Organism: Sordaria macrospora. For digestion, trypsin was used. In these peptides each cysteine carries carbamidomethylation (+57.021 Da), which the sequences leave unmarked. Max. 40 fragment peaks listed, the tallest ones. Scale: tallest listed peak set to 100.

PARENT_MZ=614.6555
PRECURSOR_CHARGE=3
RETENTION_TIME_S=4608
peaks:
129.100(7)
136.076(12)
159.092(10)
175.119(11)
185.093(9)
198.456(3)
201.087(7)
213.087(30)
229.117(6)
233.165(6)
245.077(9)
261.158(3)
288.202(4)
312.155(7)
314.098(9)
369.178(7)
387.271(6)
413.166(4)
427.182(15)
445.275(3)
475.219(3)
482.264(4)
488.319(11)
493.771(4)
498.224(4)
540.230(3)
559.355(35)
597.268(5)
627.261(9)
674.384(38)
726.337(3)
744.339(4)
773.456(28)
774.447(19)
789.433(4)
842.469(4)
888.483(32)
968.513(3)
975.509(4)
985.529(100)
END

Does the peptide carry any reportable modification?
No modification to report.

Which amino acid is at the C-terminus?
R, that is, arginine.

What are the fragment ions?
{"175.119": "y1 +R", "288.202": "y2 +L", "387.271": "y3 +V", "488.319": "y4 +T", "559.355": "y5 +A", "674.384": "y6 +D", "773.456": "y7 +V", "888.483": "y8 +D", "985.529": "y9 +P", "201.087": "b2 +EA", "744.339": "b7", "968.513": "y9-NH3", "540.230": "b5-H2O", "627.261": "b6-H2O", "726.337": "b7-H2O", "185.093": "int. PD-CO", "213.087": "int. PD", "229.117": "int. ID", "245.077": "int. DE", "312.155": "int. PDV", "427.182": "int. PDVD"}

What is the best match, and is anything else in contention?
{"EAIDESVLPDVDATVLR": 0.99}

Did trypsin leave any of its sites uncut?
No.

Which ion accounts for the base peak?
m/z 985.529 is identified as y9, representing the last 9 residues (PDVDATVLR), charge 1+.

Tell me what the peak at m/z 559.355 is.
It is y5 at m/z 559.355: the last 5 residues (ATVLR), charge 1+.